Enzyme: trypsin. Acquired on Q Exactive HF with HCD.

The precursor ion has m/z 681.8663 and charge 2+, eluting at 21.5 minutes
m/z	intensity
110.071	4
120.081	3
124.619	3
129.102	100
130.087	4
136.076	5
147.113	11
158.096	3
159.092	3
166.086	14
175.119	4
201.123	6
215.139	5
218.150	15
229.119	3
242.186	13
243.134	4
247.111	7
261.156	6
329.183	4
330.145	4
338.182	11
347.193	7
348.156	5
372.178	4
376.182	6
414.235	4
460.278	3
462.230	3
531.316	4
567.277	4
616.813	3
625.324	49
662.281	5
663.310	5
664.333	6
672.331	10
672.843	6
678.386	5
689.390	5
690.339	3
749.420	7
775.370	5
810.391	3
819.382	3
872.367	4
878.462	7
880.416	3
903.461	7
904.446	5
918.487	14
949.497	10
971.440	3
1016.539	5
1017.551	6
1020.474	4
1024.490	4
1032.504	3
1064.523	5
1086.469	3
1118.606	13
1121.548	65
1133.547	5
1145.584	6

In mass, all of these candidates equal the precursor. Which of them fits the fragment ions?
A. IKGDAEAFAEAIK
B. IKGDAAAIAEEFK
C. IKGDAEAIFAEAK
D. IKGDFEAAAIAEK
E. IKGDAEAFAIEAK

E, peptide IKGDAEAFAIEAK. Number of matched b and y ions: 14 for A, 8 for B, 14 for C, 13 for D and 17 for E.

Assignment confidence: 0.99
Ions assigned:
| m/z | ion |
|---|---|
| 120.08 | Imm-F |
| 129.10 | y1-18 |
| 130.09 | y1-17 |
| 147.11 | y1 |
| 201.12 | y2-17 |
| 215.14 | IE-28 internal |
| 218.15 | y2 |
| 242.19 | b2 |
| 243.13 | IE internal |
| 329.18 | y3-18 |
| 330.15 | EAF-18 internal |
| 347.19 | y3 |
| 348.16 | EAF internal |
| 414.24 | b4 |
| 460.28 | y4 |
| 531.32 | y5 |
| 616.81 | y12-17^2 |
| 625.32 | y12^2 |
| 678.39 | y6 |
| 749.42 | y7 |
| 878.46 | y8 |
| 903.46 | b9 |
| 949.50 | y9 |
| 1016.54 | b10 |
| 1064.52 | y10 |
| 1121.55 | y11 |
| 1145.58 | b11 |